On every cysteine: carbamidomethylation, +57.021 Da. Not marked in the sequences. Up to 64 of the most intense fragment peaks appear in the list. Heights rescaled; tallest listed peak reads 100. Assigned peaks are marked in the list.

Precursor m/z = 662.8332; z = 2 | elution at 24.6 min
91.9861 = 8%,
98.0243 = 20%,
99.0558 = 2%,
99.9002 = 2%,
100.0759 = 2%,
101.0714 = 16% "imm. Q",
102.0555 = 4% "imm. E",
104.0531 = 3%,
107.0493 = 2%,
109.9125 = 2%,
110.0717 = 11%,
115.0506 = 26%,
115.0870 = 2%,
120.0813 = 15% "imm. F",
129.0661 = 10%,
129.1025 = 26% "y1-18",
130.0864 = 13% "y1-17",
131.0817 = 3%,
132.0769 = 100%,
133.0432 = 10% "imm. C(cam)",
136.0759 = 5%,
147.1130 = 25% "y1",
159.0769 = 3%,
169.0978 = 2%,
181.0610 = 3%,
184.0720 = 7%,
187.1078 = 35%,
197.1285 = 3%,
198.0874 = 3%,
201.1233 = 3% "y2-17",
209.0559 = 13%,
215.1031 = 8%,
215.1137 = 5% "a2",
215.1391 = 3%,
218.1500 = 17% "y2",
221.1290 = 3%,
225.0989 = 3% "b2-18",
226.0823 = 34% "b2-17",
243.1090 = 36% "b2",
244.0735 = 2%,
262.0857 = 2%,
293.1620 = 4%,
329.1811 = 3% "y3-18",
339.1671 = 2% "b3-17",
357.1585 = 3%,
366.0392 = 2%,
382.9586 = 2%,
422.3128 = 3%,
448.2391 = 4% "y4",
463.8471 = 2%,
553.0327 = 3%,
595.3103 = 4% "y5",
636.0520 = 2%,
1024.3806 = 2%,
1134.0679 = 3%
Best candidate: NQICTIFTEAK
Est. probability: 99%
Modified residues: only the fixed ones
Calculated monoisotopic mass: 1323.6493 Da
Share of listed intensity explained: 41%
Cleavages seen: 5 of 10
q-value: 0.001
Residues whose order the peaks leave open: N1-Q2, I3-I6, T8-E9

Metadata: Sample details: organism: Vibrio anguillarum. Digested with trypsin. Instrument = Q Exactive; fragmentation = HCD.